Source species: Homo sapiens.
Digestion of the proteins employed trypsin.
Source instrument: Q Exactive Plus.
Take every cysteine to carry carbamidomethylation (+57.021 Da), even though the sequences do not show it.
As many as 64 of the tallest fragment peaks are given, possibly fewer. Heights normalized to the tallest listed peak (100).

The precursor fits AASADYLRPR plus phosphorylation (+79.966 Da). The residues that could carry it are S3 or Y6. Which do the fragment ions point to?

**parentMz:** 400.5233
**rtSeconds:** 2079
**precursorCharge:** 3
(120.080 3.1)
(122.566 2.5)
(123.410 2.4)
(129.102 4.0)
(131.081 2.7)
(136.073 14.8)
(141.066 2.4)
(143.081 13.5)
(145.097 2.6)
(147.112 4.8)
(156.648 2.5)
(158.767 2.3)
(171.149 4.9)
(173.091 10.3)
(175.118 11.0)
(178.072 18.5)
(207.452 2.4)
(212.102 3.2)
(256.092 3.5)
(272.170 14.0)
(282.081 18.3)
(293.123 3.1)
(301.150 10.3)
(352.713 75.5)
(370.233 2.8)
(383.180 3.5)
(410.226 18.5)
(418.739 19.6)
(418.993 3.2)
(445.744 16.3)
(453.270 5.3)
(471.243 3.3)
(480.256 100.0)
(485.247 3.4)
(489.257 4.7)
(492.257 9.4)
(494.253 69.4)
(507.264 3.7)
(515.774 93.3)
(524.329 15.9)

The modified residue is S3: AAS(+79.97)ADYLRPR. On the basis of y5(2+) at 352.713, y6(2+) at 410.226 and y7(2+) at 445.744, the site that fits is S3, not Y6.

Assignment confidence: 99%
Ion assignments: 136.07 [Imm-Y], 143.08 [b2], 175.12 [y1], 212.10 [b3-98], 272.17 [y2], 282.08 [a3], 352.71 [y5(2+)], 410.23 [y6(2+)], 445.74 [y7(2+)], 480.26 [y8-98(2+)], 515.77 [y9-98(2+)], 524.33 [y4-17]